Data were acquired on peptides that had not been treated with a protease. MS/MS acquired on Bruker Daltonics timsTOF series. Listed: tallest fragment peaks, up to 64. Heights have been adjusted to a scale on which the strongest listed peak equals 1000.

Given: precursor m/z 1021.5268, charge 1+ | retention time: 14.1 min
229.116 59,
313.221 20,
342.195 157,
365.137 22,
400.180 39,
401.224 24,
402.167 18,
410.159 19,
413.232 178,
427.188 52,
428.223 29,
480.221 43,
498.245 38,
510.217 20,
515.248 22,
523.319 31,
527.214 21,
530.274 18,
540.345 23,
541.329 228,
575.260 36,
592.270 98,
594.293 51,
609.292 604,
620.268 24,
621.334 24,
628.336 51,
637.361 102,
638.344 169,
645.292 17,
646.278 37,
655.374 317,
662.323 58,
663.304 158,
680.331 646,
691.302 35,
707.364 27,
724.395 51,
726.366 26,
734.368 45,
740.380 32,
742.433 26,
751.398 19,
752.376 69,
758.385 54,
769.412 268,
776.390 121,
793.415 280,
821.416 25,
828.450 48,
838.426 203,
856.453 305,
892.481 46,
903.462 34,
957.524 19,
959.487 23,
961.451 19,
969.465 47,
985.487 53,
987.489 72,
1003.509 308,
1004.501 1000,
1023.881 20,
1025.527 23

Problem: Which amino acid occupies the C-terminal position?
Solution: F = phenylalanine.

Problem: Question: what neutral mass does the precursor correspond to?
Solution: Taking the proton mass 1.00728 off the m/z and then multiplying by 1 gives 1020.520 Da.

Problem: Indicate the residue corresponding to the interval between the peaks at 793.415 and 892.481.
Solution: Gap of 99.066 observed, consistent with residue mass 99.068 for valine (V).

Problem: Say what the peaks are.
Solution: 229.116 b2, 313.221 int IAK, 342.195 b3, 413.232 b4, 428.223 int AKNN, 523.319 b5-18, 541.329 b5, 592.270 y5-17, 609.292 y5, 637.361 b6-18, 638.344 b6-17, 655.374 b6, 662.323 y6-18, 663.304 y6-17, 680.331 y6, 751.398 b7-18, 752.376 b7-17, 769.412 b7, 776.390 y7-17, 793.415 y7, 828.450 a8, 838.426 b8-18, 856.453 b8, 892.481 y8, 1003.509 precursor-18, 1004.501 precursor-17

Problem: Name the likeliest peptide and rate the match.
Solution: {"EVIAKNNSF": 0.99}

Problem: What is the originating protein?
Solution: DNA mismatch repair protein Msh2 (MSH2, P43246), residues 914 to 922.

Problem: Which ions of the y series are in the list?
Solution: y5, y6, y7 and y8.

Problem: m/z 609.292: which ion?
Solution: Peak at m/z 609.292, assigned y5: the last 5 residues (KNNSF), charge 1+.